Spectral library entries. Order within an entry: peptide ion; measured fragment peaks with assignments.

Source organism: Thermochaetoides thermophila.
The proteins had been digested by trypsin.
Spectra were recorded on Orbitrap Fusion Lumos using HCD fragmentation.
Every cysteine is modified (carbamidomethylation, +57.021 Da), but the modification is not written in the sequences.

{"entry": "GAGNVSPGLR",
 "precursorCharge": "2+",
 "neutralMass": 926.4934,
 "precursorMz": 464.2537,
 "mass": [181.061,183.113,186.087,186.123,187.107,214.118,221.103,221.642,226.118,237.134,239.114,240.134,243.145,255.108,271.140,283.104,288.203,300.130,311.135,313.151,336.166,337.150,341.146,345.225,354.177,361.027,371.204,382.172,391.711,399.199,414.194,425.251,431.086,442.277,446.244,446.735,451.192,455.248,457.304,458.309,469.203,492.822,493.325,499.299,501.314,511.299,512.284,529.309,543.298,543.348,543.848,573.335,599.314,600.318,601.387,610.367,628.377,638.361,661.365,690.321,729.480,742.420,782.415,799.441],
 "int": [2,3,3,4,2,2,2,4,2,2,2,2,2,9,3,6,2,8,5,3,2,2,3,3,11,6,5,10,3,6,4,5,3,55,2,2,2,5,2,2,3,2,2,2,2,4,3,100,2,2,2,3,2,3,2,2,34,2,4,3,3,8,10,23],
 "assignment": ["","","b3","int(NV-CO)","int(VS)","int(NV)","","","","","","","","","int(GNV)","b4-NH3","y2","b4","","","","","","y3","","","a5","b5-NH3","y8-NH3 2+","b5","","y4-NH3","","y4","","","","precursor-H2O 2+","","","b6-NH3","","","","","y5-H2O","y5-NH3","y5","","","","","","","","y6-H2O","y6","","","","","y7","y8-NH3","y8"]}
Chance of being right: 99%